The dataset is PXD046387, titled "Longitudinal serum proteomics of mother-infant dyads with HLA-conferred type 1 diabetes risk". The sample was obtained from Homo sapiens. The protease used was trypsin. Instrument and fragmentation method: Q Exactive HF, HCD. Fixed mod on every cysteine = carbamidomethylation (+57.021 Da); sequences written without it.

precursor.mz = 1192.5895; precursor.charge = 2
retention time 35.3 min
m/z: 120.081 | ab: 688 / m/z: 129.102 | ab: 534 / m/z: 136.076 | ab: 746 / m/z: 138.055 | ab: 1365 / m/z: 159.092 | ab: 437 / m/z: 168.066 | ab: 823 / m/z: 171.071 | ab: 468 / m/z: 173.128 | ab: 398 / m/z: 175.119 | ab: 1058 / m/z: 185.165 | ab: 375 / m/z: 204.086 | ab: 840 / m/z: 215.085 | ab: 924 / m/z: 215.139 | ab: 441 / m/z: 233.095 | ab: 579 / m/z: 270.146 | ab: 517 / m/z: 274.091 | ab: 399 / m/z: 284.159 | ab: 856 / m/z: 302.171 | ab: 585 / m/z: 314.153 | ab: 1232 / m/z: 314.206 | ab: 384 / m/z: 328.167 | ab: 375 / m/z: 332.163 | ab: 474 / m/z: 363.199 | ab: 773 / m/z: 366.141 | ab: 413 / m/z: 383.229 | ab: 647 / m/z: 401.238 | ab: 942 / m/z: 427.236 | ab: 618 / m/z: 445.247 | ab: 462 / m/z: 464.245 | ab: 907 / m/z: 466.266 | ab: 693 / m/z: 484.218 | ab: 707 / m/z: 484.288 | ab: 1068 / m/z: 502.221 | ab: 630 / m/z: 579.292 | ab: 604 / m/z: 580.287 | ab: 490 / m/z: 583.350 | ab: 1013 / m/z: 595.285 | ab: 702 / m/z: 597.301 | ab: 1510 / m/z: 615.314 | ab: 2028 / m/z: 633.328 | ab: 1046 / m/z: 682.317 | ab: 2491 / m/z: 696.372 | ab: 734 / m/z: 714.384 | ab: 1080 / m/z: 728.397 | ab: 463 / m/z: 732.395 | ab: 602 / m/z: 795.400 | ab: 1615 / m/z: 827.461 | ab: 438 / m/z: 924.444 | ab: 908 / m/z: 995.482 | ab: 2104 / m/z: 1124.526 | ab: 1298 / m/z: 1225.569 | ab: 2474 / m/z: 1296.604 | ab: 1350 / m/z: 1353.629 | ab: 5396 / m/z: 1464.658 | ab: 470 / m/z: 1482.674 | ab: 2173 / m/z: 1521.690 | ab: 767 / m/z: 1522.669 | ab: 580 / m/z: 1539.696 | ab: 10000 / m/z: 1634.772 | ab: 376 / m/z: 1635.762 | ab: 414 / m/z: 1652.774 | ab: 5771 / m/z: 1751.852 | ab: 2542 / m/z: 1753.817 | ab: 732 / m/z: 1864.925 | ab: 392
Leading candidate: MTVSTLVLGEGATEAEISMTSTR
Probability: 99%
Chemical formula: C98H170N26O38S2
Error: +1.4 ppm
Intensity explained: 75%
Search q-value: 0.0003
Protein: Protein AMBP (AMBP, P02760)
Taxon: Homo sapiens
Observed mass: 2383.164 Da
Residues the ladder does not order: M1-T2, S4-T5, S21-T22
Peak identities:
* 175.119 = y1 +R
* 363.199 = y3 +ST
* 464.245 = y4 +T
* 595.285 = y5 +M
* 682.317 = y6 +S
* 795.400 = y7 +I
* 924.444 = y8 +E
* 995.482 = y9 +A
* 1124.526 = y10 +E
* 1225.569 = y11 +T
* 1296.604 = y12 +A
* 1353.629 = y13 +G
* 1482.674 = y14 +E
* 1539.696 = y15 +G
* 1652.774 = y16 +L
* 1751.852 = y17 +V
* 1864.925 = y18 +L
* 233.095 = b2 +MT
* 332.163 = b3 +V
* 633.328 = b6 +STL
* 732.395 = b7 +V
* 1464.658 = y14-18
* 1521.690 = y15-18
* 1522.669 = y15-17
* 1634.772 = y16-18
* 1635.762 = y16-17
* 215.085 = b2-18
* 314.153 = b3-18
* 615.314 = b6-18
* 714.384 = b7-18
* 827.461 = b8-18
* 215.139 = int TL
* 284.159 = int STL-18
* 302.171 = int STL
* 314.206 = int TLV
* 401.238 = int VSTL